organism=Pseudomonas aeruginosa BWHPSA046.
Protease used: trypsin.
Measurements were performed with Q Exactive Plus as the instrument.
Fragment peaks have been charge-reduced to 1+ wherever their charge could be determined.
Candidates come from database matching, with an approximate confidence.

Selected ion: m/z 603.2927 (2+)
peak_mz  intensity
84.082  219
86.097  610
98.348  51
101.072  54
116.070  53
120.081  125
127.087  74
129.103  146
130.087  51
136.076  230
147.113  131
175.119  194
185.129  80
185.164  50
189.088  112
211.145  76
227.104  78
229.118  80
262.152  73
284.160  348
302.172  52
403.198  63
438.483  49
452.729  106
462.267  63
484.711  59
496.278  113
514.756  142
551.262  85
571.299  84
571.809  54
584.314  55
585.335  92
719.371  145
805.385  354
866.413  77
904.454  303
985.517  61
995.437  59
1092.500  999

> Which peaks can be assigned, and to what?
[(175.119, "y1"), (262.152, "y2"), (462.267, "y4"), (719.371, "y7"), (866.413, "y8"), (1092.500, "y10"), (211.145, "b2"), (571.299, "parent-CH4SO^2+"), (86.097, "L/I immonium")]

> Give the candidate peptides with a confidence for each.
LPEM(+15.99)DAASISR 99%